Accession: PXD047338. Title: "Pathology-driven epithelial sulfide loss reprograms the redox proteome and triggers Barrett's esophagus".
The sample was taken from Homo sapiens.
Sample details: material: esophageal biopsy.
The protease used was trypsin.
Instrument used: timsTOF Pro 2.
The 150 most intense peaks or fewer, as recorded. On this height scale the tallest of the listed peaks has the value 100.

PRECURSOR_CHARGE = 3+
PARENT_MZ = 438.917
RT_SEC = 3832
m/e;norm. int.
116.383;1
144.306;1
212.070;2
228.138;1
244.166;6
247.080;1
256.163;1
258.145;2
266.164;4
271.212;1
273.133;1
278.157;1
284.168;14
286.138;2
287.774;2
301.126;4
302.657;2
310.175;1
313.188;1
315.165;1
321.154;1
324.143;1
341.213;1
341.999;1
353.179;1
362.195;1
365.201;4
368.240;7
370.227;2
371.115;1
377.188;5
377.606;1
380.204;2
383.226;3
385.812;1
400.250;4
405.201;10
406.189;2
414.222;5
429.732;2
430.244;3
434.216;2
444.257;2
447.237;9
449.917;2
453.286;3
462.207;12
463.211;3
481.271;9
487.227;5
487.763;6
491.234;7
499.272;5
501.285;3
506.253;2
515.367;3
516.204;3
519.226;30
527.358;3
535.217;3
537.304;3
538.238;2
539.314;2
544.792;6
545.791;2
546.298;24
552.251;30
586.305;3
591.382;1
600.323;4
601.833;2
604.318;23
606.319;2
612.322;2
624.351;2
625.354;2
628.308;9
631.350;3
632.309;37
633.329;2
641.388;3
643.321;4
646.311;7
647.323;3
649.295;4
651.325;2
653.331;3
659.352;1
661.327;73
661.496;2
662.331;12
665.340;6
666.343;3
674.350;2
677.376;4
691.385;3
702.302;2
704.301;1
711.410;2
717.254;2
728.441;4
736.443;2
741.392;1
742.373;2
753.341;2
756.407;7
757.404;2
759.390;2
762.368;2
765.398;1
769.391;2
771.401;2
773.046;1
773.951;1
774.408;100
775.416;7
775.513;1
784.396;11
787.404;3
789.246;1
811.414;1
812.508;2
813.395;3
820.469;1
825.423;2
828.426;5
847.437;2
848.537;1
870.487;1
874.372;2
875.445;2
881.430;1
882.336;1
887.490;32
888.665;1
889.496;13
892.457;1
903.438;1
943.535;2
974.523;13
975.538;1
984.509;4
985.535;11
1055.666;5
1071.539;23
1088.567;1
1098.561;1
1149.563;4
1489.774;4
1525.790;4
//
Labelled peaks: none made
Best hit: no confident match